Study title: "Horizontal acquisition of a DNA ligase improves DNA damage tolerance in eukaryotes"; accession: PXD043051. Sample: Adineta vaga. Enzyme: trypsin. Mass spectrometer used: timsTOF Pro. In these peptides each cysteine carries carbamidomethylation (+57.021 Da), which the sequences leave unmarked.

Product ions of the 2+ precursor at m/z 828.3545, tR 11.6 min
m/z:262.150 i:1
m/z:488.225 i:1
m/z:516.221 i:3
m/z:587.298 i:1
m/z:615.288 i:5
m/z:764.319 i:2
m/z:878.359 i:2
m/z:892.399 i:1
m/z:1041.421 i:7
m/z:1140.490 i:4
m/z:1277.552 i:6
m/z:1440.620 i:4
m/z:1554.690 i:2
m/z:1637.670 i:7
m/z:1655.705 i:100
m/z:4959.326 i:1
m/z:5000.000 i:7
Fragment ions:
m/z 262.150: y2 +SR
m/z 764.319: y7
m/z 878.359: y8 +N
m/z 1041.421: y9 +Y
m/z 1140.490: y10 +V
m/z 1277.552: y11 +H
m/z 1440.620: y12 +Y
m/z 516.221: b4
m/z 615.288: b5 +V
m/z 892.399: b7 +YN
m/z 488.225: a4
m/z 1655.705: parent
Possible sequences:
  TNYHVYNSNGEDSR, probability 99%
Modified residues: none
Calculated mass: 1654.6972 Da
Precursor error: -1.6 ppm
Matched intensity: 89%
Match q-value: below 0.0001
Measured neutral mass: 1654.694 Da
Stretches of unproven order: T1-N2, S8-D12, S13-R14